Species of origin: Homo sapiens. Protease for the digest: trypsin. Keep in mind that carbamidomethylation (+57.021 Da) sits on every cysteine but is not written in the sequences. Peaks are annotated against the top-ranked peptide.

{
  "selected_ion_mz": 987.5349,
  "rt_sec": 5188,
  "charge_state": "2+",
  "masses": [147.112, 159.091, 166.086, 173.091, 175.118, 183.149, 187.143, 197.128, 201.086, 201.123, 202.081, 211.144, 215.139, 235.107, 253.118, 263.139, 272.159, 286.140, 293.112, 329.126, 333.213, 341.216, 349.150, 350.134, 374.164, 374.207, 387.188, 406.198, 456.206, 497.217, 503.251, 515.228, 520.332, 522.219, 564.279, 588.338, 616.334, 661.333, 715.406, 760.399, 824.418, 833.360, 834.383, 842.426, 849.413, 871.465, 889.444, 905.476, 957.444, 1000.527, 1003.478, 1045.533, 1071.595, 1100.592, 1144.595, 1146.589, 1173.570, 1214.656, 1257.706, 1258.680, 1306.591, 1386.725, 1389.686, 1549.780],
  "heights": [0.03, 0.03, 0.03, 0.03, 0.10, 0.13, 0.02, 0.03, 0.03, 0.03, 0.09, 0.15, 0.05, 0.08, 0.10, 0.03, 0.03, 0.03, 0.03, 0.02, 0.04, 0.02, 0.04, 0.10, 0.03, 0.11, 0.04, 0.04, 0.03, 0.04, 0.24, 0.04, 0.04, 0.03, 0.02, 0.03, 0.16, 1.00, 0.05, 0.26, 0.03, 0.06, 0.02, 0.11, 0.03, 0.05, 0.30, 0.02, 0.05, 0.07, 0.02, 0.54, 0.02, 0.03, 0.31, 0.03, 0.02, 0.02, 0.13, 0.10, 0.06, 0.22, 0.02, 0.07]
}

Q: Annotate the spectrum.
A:
y1: 147.112
internal PL-CO: 183.149
a2: 187.143
b2-H2O: 197.128
internal PL: 211.144
b2: 215.139
internal K[Formyl]E: 286.140
internal YE: 293.112
internal PCA: 329.126
y3: 333.213
internal PLY: 374.207
internal LYE: 406.198
internal PLYE: 503.251
internal PCASV: 515.228
y5: 564.279
b5: 588.338
internal PLYEL: 616.334
y6: 661.333
y7: 760.399
y15-H2O^2+: 871.465
y8: 889.444
b16-H2O^2+: 905.476
y9: 1045.533
y10: 1144.595
b10: 1214.656
y12: 1386.725
y13: 1549.780

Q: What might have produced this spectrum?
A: LTPLYELVK[Formyl]EVPCASVK (fairly confident)

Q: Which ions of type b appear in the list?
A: b2, b5 and b10.